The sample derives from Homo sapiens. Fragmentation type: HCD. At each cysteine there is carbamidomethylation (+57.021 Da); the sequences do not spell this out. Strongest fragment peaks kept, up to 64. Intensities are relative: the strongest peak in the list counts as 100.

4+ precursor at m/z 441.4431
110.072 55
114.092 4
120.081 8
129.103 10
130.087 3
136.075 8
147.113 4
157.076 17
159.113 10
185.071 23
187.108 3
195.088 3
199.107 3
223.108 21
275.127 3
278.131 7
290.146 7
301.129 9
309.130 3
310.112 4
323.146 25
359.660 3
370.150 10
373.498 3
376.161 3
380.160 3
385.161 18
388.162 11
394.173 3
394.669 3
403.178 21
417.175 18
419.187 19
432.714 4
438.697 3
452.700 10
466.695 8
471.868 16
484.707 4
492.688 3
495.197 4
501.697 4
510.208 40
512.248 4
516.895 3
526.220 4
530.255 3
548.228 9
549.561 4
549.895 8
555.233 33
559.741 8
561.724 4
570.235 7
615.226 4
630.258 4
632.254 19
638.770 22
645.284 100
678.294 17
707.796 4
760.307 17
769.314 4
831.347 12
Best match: VSYHHGNHADPEERD (0.99)
Precursor error: -1.3 ppm
Precursor neutral mass: 1761.743 Da
Order taken from the database: G6-N7, R14-D15
Peak assignments: 110.072 -> imm. H, 136.075 -> imm. Y, 159.113 -> a2, 187.108 -> b2, 195.088 -> internal HG, 275.127 -> internal HH, 290.146 -> y2, 301.129 -> internal YH, 309.130 -> internal HGN, 323.146 -> y5²⁺, 370.150 -> internal SYH-H2O, 373.498 -> b10³⁺, 388.162 -> internal SYH, 419.187 -> y3, 471.868 -> y12³⁺, 484.707 -> y8²⁺, 512.248 -> internal PEER, 526.220 -> y13³⁺, 548.228 -> y4, 555.233 -> y14³⁺, 559.741 -> b10²⁺, 561.724 -> y10-NH3²⁺, 570.235 -> y10²⁺, 630.258 -> y11-NH3²⁺, 638.770 -> y11²⁺, 645.284 -> y5, 760.307 -> y6, 831.347 -> y7